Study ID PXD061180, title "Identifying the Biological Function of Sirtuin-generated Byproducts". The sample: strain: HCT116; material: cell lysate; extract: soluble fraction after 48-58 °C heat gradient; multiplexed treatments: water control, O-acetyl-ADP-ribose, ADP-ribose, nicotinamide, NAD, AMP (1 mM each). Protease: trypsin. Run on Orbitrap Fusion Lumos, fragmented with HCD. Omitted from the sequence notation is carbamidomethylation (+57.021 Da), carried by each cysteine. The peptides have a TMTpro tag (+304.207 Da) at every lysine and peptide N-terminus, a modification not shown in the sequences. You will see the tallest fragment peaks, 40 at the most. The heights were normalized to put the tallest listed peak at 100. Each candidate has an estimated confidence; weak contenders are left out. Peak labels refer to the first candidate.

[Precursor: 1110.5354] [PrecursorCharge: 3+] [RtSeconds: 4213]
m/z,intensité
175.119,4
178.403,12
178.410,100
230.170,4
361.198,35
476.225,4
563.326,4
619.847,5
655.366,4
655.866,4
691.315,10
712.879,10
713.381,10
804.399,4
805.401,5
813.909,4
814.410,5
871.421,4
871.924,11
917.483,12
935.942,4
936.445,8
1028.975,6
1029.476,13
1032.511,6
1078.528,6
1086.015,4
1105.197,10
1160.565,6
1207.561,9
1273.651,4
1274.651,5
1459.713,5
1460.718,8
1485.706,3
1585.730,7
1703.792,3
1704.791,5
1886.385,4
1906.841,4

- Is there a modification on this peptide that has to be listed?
  No modification to report.

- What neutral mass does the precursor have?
  Multiplying (m/z − 1.00728) by 3 gives a neutral mass of 3328.584 Da.

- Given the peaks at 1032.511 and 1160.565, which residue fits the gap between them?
  Spacing 128.054 -> glutamine (Q), residue mass 128.059.

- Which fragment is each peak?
  y1+: 175.12
y2+: 361.20
y3+: 476.23
y5+: 691.32
y6+: 804.40
y7+: 917.48
y8+: 1032.51
y9+: 1160.57
y10+: 1273.65
y12+: 1459.71
y14+: 1703.79
b5++: 619.85
b6++: 655.37
b7++: 712.88
b9++: 813.91
b10++: 871.42
b11++: 935.94
b13++: 1028.98
b9-NH3++: 805.40
b6++ isotope: 655.87
b7++ isotope: 713.38
b9++ isotope: 814.41
b11++ isotope: 936.45
b13++ isotope: 1029.48
y10+ isotope: 1274.65
y12+ isotope: 1460.72
y14+ isotope: 1704.79

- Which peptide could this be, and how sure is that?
  KEEENADSDDEGELQDLLSQDWR (prob. 99%)

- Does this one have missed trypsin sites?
  n = 1; after K1.